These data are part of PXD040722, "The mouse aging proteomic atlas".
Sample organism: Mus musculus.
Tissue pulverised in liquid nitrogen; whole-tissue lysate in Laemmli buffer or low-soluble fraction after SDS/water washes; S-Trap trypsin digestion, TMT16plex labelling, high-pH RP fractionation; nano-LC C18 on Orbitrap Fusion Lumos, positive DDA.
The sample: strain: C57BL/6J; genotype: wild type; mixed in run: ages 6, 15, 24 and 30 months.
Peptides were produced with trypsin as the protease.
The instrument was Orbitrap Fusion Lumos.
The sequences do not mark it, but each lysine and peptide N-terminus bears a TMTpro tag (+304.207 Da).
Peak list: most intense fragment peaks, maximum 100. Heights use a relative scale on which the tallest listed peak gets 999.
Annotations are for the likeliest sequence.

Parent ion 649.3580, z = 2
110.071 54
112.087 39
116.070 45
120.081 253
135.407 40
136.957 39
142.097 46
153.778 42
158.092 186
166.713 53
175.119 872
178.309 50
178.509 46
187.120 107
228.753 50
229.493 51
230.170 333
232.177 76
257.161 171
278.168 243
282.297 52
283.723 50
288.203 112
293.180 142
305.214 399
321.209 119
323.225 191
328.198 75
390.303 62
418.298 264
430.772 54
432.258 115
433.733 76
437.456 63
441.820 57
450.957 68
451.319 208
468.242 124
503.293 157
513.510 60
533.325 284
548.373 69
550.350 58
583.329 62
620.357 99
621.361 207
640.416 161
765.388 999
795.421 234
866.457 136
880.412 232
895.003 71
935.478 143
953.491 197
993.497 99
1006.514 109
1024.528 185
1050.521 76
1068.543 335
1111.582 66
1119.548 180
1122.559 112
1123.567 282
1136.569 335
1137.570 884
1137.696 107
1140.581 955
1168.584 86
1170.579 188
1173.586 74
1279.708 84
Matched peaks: 112.087: immonium R-17, 120.081: immonium F, 158.092: y1-17, 175.119: y1, 257.161: y2-17, 305.214: whole tag, 328.198: y3-17, 390.303: a1, 418.298: b1, 432.258: y4, 503.293: y5, 533.325: b2, 620.357: a3, 765.388: y7, 795.421: b4, 866.457: b5, 880.412: y8, 935.478: b6-18, 953.491: b6, 1006.514: b7-18, 1024.528: b7
Assignment: LN(deam)DFASAVR [confident, 98%]
PTMs: deamidation on N2
Chemical formula: C51[13C]7H93N13[15N]2O18
Calculated monoisotopic mass: 1296.6999 Da
Mass error: +1.2 ppm
Bond coverage: 7 of 8